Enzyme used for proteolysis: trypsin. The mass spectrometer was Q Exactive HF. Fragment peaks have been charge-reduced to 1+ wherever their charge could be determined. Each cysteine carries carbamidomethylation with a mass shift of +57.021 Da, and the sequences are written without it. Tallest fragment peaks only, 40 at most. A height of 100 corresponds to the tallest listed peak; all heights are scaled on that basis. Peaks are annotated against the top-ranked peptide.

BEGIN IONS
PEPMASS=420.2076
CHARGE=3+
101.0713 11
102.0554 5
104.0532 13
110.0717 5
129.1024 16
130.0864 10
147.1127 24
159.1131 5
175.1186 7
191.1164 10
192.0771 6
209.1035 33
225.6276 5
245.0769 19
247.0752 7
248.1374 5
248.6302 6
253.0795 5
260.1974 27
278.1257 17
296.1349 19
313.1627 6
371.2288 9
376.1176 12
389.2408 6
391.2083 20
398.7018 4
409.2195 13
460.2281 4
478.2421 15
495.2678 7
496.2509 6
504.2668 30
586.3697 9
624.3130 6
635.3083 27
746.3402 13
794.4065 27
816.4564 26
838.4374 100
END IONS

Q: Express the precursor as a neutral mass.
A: Using (m/z − 1.00728) × 3, the mass is 1257.601 Da.

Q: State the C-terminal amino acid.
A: Lysine, i.e. K.

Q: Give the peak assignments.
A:
y1 +K	147.1127
y2 +L	260.1974
y3 +E	389.2408
y4 +D	504.2668
y5 +M	635.3083
b2 +AH	209.1035
b3 +S	296.1349
b4 +I	409.2195
b5 +S	496.2509
b5++	248.6302
b6 +Q	624.3130
y1-H2O	129.1024
y1-NH3	130.0864
y3-H2O	371.2288
y6-NH3	746.3402
b3-H2O	278.1257
b4-H2O	391.2083
b5-H2O	478.2421
internal DE	245.0769
internal MD	247.0752
internal MDE	376.1176
imm(Q)	101.0713
imm(E)	102.0554
imm(M)	104.0532
imm(H)	110.0717

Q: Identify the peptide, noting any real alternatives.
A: {"AHSISQMDELK": 0.99}

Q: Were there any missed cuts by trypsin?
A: None were missed.